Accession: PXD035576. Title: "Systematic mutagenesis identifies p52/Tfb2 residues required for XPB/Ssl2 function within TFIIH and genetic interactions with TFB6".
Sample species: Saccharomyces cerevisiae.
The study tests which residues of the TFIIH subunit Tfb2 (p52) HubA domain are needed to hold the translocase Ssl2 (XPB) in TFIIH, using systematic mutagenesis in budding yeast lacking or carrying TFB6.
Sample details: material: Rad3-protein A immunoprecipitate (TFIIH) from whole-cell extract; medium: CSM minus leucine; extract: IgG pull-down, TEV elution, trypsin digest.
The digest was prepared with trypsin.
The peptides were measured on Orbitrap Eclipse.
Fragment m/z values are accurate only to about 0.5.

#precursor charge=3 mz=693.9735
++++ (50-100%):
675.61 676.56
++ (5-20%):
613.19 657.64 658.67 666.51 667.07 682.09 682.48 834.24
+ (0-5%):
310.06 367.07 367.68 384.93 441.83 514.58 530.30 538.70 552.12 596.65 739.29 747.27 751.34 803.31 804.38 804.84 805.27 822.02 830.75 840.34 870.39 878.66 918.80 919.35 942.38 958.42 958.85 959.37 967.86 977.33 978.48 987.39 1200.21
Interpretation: QDGTANDKEGSNEDTKNEK [90%]
Mods: none | Calculated mass: 2078.8988 Da | Precursor error: -0.1 ppm | Matched intensity: 5% | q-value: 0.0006 | Protein: Nuclear polyadenylated RNA-binding protein 4 (HRP1, Q99383) | Species: Saccharomyces cerevisiae | Precursor neutral mass: 2078.899 Da
Annotation:
977.33: y8
747.27: y13 2+
804.84: y14 2+ +N
613.19: y17 3+ +GTA
978.48: y8 iso1